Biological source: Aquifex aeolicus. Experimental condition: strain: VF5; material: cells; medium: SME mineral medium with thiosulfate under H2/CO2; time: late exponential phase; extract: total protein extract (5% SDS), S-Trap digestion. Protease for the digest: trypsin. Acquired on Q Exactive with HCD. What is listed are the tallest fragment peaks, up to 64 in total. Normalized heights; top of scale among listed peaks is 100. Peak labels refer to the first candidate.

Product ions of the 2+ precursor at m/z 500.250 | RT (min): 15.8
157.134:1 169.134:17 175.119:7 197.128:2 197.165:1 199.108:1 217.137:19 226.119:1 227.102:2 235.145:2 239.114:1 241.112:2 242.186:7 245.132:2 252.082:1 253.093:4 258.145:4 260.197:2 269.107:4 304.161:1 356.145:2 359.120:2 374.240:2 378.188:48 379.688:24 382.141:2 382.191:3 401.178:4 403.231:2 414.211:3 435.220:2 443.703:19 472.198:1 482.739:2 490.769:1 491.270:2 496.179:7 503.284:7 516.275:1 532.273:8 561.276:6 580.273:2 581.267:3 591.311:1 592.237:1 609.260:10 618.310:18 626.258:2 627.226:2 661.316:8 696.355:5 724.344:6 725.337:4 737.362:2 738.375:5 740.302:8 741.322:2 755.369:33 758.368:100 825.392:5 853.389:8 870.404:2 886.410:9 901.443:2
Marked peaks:
217.137	a2
245.132	b2
260.197	y2
359.120	internal-DEN
374.240	y3
378.188	y6^2
382.191	b3
496.179	internal-HDEN
503.284	y4
618.310	y5
626.258	b5
737.362	y6-H2O
740.302	b6
755.369	y6
825.392	a7
853.389	b7
886.410	y7
First choice: IMHDENIK (prob. 0.99)
PTMs: none
Elemental formula: C42H70N12O14S
Share of listed intensity explained: 38%
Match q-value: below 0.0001
Protein's organism: Aquifex aeolicus
Neutral mass: 998.485 Da
Likely also present: IKPEEVER (2+, m/z 500.28): y1 175.119, b2 242.186, y2 304.161, y3 403.231, y4 532.273, y5 661.316, y6 758.368